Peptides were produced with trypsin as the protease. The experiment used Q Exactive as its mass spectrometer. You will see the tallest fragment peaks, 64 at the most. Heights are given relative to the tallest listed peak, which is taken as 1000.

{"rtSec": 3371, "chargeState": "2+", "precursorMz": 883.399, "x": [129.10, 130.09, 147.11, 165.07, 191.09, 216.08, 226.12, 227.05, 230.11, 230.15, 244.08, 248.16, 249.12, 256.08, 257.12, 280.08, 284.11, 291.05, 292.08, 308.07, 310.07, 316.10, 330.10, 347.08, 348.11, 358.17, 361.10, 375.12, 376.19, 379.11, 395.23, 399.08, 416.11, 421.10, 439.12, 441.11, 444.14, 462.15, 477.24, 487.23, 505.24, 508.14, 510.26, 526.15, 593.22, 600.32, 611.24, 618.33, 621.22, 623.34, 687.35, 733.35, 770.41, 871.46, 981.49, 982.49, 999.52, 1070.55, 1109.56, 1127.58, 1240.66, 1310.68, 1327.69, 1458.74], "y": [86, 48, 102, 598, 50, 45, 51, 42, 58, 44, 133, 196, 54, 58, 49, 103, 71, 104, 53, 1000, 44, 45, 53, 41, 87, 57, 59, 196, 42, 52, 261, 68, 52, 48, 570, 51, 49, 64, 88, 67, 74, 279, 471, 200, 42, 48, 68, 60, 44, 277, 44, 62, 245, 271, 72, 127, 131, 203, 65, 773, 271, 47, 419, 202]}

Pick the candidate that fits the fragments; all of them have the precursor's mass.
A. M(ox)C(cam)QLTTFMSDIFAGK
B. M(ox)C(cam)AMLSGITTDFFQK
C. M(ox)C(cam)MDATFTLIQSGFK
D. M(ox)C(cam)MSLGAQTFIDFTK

Select D (M(ox)C(cam)MSLGAQTFIDFTK). The counts of b and y ions that match are 3 for A, 5 for B, 5 for C and 16 for D.

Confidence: 99%
Ions assigned:
129.10	y(1)-H2O
130.09	y(1)-NH3
147.11	y(1)
230.11	QT internal
230.15	y(2)-H2O
244.08	b(2)-CH4SO
248.16	y(2)
249.12	TF internal
257.12	GAQ internal
280.08	a(2)
292.08	C(cam)M internal
308.07	b(2)
358.17	GAQT internal
361.10	C(cam)MS-H2O internal
375.12	b(3)-CH4SO
376.19	FID internal
379.11	C(cam)MS internal
395.23	y(3)
421.10	b(3)-H2O
439.12	b(3)
462.15	b(4)-CH4SO
508.14	b(4)-H2O
510.26	y(4)
526.15	b(4)
621.22	b(5)-H2O
623.34	y(5)
770.41	y(6)
871.46	y(7)
982.49	y(8)-NH3
999.52	y(8)
1070.55	y(9)
1109.56	y(10)-H2O
1127.58	y(10)
1240.66	y(11)
1310.68	y(12)-NH3
1327.69	y(12)
1458.74	y(13)